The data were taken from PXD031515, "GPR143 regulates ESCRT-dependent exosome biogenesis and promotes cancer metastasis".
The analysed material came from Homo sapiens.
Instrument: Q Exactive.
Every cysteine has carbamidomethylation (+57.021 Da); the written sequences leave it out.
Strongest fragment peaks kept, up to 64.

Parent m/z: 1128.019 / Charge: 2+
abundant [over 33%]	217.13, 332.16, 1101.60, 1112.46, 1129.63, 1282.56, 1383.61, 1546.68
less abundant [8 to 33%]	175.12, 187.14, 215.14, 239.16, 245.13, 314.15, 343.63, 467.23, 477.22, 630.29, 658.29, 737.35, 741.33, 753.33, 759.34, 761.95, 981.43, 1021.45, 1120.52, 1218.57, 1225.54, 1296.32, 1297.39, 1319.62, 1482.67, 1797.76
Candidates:
  ITPFSYYTGIMEDIM(ox)NSEK - 0.99
Molecular formula: C100H151N21O34S2
Calculated monoisotopic mass: 2254.0174 Da
Intensity explained: 48%
Bond coverage: 8 of 18
Species: Homo sapiens
Observed mass: 2254.023 Da
Order not fixed by the main ion series: I1-T2, P3-Y6, E12-D13, I14-K19
Labelled peaks:
187.14: a(2)
215.14: b(2)
314.15: internal PFS-H2O
332.16: internal PFS
658.29: internal PFSYY
737.35: y(6)
759.34: internal PFSYYT
981.43: y(8)
1112.46: y(9)
1218.57: y(11)-CH4SO
1225.54: y(10)
1282.56: y(11)
1319.62: y(12)-CH4SO
1383.61: y(12)
1482.67: y(13)-CH4SO
1546.68: y(13)